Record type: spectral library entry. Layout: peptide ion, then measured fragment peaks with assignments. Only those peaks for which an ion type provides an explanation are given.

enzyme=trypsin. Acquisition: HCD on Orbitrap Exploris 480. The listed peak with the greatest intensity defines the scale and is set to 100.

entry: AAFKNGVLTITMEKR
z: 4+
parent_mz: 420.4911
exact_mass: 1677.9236
mz: [664.348,129.103,115.088,187.145,563.302,777.427,439.745,175.120,878.475,197.129,120.082,102.056,496.286,143.083,389.221,303.216,432.262,631.354,332.678,688.384,215.141,589.313,271.144,157.098,276.173,991.564,282.155,647.332,104.054]
intensity: [100,68,36,34,34,34,27,25,24,23,23,23,23,21,17,16,12,11,11,11,10,10,10,9,8,8,7,6,5]
label: ["y5","int(GV-CO)","a2","int(LT-CO)","y4","y6","y7++","y1","y7","int(LT-H2O)","imm. F","imm. E","y8++","b2","y6++","y2","y3","y11++","y5++","b7","int(LT)","b6","int(NGV)","int(GV)","int(FK)","y8","y4++","y5-NH3","imm. M"]
Reliability: 0.99

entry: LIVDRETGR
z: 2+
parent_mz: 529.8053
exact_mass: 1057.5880
mz: [309.672,815.403,199.181,175.120,716.334,520.794,227.176,333.190,884.478,726.414,416.719,112.087,928.490,601.307,597.376,129.115,473.266,832.428,698.425]
intensity: [100,99,65,50,30,30,29,23,16,16,12,11,10,8,8,8,7,7,6]
label: ["y5++","y7-NH3","a2","y1","y6-NH3","prec-H2O++","b2","y3","b8","b6","y7++","imm. R-NH3","y8-NH3","y5-NH3","b5","imm. R","y8++","y7","a6"]
Reliability: 0.98

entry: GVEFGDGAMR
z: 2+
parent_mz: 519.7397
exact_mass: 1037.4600
mz: [120.081,129.103,753.340,606.268,175.120,157.098,882.384,434.219,102.056,549.254,286.140,306.161]
intensity: [100,34,28,24,18,18,15,14,4,4,3,3]
label: ["imm. F","a2","y7","y6","y1","b2","y8","y4","imm. E","y5","b3","y2"]
Reliability: 0.99